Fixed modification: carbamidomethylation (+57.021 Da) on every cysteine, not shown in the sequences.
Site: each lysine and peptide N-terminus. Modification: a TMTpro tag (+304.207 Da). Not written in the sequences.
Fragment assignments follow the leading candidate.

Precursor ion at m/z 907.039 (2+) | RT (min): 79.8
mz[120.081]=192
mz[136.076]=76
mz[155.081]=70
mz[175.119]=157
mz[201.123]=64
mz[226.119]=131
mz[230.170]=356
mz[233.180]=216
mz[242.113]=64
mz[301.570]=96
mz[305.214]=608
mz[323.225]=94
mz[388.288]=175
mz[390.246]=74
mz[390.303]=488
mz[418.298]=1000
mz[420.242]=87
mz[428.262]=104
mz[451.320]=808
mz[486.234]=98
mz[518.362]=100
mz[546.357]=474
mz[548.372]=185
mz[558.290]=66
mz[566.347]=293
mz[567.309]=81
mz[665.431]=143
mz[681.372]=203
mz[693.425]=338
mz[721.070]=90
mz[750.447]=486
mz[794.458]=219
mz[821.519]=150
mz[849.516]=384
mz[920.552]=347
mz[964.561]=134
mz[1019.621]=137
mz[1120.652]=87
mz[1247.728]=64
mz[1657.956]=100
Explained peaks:
- 120.081: imm. F
- 305.214: intact tag
- 390.303: a1
- 418.298: b1
- 451.320: y1
- 518.362: a2
- 546.357: b2
- 566.347: y2
- 665.431: a3
- 681.372: y3
- 693.425: b3
- 750.447: b4
- 794.458: y4
- 821.519: a5
- 849.516: b5
- 920.552: b6
- 964.561: y6
- 1019.621: b7
- 1120.652: y8
- 1247.728: b9
Top hit: LQFGVAVIDDK [toss-up, 50%]; or LQFGVAVLDDK [toss-up, 50%]
The I/L forms fit the peaks equally well.
Measured neutral mass: 1812.063 Da

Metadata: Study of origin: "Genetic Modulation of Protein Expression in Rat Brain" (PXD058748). Material from Rattus norvegicus was analysed. Conditions of this sample: material: whole brain. The peptides result from digestion with trypsin. Fragmentation: HCD; instrument: Orbitrap Fusion.